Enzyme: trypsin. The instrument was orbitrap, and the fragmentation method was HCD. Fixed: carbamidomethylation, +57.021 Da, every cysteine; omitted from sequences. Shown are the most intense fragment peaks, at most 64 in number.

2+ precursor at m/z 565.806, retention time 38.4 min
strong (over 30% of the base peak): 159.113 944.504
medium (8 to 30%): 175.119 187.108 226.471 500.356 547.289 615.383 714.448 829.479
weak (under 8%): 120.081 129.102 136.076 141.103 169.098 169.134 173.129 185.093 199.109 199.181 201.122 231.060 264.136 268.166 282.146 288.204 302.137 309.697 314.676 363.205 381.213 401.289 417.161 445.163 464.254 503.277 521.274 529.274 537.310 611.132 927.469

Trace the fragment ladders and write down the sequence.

Precursor m/z 565.806, charge 2+, neutral mass 1129.597 Da.

y series, read from the C-terminus, beginning at water plus a proton (19.018):
y1 175.119: +156.101 = R
y2 288.204: +113.085 = L/I
y3 401.289: +113.085 = L/I
y4 500.356: +99.067 = V
y5 615.383: +115.027 = D
y6 714.448: +99.065 = V
y7 829.479: +115.031 = D
y8 944.504: +115.025 = D
MH+ exceeds the last y ion by 186.10, corresponding to a gap that fits S + V (order open)

b ladder, read from the N-terminal end, beginning with a proton (1.007):
b2 187.108: +186.101 = a gap that fits S + V (order open)
b3 302.137: +115.029 = D
b4 417.161: +115.024 = D

Reading, N- to C-terminus: <gap 186.101>DDVDVLLR (unresolved stretches are given as masses). I and L are not distinguished.

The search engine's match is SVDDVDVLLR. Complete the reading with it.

SV weighs 186.100, for the gap of 186.101.
Calculated mass 1129.598 Da; observed 1129.597 Da.

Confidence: 99%
Assignments: 159.113 = a2 | 944.504 = y8 | 187.108 = b2 | 615.383 = y5 | 829.479 = y7 | 500.356 = y4 | 714.448 = y6 | 175.119 = y1 | 401.289 = y3 | 288.204 = y2 | 302.137 = b3 | 417.161 = b4 | 231.060 = internal DD | 169.098 = b2-H2O